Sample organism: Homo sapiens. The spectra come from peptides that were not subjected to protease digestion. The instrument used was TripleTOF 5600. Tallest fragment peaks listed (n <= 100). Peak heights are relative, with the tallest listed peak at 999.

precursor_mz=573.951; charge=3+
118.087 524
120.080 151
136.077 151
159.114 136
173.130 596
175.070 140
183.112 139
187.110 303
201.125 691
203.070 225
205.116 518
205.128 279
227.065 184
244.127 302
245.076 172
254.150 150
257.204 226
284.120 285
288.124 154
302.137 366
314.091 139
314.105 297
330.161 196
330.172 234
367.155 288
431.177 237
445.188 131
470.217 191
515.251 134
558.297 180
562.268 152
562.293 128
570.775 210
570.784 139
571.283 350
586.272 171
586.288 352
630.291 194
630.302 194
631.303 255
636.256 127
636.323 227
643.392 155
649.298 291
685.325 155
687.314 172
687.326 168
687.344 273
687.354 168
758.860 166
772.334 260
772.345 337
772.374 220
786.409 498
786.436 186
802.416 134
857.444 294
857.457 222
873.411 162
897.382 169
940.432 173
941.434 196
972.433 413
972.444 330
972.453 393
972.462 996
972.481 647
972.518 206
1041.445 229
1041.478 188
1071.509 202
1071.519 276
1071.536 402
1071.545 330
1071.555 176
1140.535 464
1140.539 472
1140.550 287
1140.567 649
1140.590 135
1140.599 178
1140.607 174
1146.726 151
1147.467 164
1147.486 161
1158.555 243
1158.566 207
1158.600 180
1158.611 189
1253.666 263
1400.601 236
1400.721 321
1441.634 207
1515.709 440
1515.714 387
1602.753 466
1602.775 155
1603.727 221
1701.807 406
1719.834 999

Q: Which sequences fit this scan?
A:
#1 VTADKDGVADVSIEDSV (confidence 0.99)

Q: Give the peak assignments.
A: 118.087 y1, 173.130 a2, 183.112 b2-H2O, 187.110 y2-H2O, 201.125 b2, 205.116 y2, 254.150 b3-H2O, 302.137 y3-H2O, 431.177 y4-H2O, 562.268 y5, 570.784 b12-H2O++, 571.283 b12-NH3++, 630.302 b6, 631.303 y6-H2O, 636.323 b13++, 649.298 y6, 687.326 b7, 786.409 b8, 857.444 b9, 972.462 b10, 1071.536 b11, 1140.550 b12-H2O, 1158.566 b12, 1515.714 b15, 1602.753 b16, 1603.727 y16-NH3, 1719.834 precursor

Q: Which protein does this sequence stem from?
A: Superoxide dismutase [Cu-Zn] (SOD1, P00441), residues 88 to 104.

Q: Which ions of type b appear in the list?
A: b2, b6, b7, b8, b9, b10, b11, b12, b13, b15 and b16.